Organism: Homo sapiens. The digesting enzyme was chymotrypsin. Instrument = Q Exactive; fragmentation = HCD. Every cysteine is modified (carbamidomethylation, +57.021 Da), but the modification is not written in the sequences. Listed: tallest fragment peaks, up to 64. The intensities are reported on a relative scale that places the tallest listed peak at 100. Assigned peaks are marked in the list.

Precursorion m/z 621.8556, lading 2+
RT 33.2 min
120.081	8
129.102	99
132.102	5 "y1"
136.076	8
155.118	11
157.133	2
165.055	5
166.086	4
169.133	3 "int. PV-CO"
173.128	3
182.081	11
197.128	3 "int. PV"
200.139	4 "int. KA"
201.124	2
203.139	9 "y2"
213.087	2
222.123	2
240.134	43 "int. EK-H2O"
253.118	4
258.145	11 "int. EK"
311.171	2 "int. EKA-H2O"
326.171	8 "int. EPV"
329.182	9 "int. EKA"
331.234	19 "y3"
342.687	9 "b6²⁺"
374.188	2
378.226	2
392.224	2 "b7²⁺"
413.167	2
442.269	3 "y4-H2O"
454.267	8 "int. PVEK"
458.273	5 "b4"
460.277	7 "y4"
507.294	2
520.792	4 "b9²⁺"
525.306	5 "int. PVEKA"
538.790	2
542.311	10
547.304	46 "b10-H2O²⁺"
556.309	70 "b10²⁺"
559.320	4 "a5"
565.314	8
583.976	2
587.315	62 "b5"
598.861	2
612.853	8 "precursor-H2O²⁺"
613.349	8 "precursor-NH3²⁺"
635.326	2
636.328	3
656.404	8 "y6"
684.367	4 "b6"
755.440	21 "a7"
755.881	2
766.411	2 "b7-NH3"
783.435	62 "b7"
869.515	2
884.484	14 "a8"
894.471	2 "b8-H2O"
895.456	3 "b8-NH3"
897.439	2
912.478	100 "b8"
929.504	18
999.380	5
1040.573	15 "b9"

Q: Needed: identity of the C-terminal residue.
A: L/I, that is, leucine or isoleucine.

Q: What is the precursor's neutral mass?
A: 1241.697 Da, where the mass equals 2 times (m/z − 1.00728).

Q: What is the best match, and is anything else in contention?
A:
* RSTLEPVEKAL 99%